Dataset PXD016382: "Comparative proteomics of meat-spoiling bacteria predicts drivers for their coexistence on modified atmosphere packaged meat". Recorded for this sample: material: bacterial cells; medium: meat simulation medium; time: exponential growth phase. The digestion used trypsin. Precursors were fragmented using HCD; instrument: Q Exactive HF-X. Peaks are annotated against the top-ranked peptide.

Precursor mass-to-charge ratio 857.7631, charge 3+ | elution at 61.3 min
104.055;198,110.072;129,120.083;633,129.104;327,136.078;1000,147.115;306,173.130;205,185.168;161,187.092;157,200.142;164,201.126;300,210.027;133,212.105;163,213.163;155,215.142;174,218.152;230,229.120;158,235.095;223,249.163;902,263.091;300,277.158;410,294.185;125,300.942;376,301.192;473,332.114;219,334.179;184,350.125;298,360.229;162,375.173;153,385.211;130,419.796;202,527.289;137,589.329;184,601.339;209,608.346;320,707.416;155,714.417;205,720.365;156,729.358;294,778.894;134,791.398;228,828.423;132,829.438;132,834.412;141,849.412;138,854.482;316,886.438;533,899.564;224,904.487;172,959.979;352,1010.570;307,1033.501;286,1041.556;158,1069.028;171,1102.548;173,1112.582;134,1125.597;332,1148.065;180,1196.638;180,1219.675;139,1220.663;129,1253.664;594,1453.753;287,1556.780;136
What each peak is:
  136.078 immonium Y
  249.163 a2
  120.083 immonium F
  886.438 y16²⁺
  277.158 b2
  959.979 y17²⁺
  129.104 y1-H2O
  147.115 y1
  201.126 y2-NH3
  1033.501 y18²⁺
  218.152 y2
  791.398 y7
  104.055 immonium M
  334.179 b3
  589.329 y5
  1148.065 y21²⁺
  904.487 y8
  1069.028 y19²⁺
  200.142 y2-H2O
  229.120 internal-DL
  1041.556 y9
  720.365 y6
  834.412 y15-NH3²⁺
  1556.780 y14
  778.894 y14²⁺
  1112.582 y10
  110.072 immonium H
Putative peptide: IYGTAFFSQTDLDAHLAMLEEAK
Match probability: 99%
Also possible: none close
PTMs: none; Intensity explained: 49%; Bond coverage: 15 of 22; From protein: Threonine--tRNA ligase (thrS, A0A2X0S0J4); Species: Brochothrix thermosphacta; Stretches of unproven order: I1-Y2, S8-Q9, T10-D13, L19-E21